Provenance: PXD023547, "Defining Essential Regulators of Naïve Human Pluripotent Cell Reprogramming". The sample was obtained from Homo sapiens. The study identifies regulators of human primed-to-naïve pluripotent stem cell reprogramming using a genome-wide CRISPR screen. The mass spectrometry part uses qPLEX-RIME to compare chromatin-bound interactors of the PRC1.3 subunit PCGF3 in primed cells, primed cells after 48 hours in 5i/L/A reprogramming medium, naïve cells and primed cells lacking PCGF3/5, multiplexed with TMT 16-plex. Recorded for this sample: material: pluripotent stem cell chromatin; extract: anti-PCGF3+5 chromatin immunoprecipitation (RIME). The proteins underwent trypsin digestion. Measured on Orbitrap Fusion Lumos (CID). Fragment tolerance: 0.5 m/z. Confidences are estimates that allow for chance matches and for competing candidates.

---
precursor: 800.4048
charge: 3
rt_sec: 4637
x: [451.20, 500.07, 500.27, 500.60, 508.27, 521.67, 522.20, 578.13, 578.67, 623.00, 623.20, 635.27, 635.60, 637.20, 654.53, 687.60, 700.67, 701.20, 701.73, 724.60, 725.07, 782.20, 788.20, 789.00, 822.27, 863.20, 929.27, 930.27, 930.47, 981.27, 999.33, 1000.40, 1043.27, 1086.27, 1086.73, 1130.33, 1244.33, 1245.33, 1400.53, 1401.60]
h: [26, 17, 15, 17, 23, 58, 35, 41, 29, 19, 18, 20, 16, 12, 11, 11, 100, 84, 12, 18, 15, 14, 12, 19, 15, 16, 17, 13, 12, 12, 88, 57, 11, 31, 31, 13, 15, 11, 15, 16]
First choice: (+304.21)-NAFYEILNMPNLNEEQR - highly likely
PTMs: a TMTpro tag on the N-terminus | Monoisotopic mass: 2398.1912 Da | Backbone bonds with an ion: 8 of 16 | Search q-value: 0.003 | Measured neutral mass: 2398.193 Da
Fragment matches:
mz,ion
500.60,y8++
521.67,b6++
578.13,b7++
623.00,y10++
635.27,b8++
637.20,b3
700.67,b9++
782.20,b4-H2O
788.20,y6
863.20,b12++
929.27,b5
930.27,b5 13C
999.33,y8
1000.40,y8 13C
1130.33,y9
1244.33,y10
1245.33,y10 13C
1400.53,b9
1401.60,b9 13C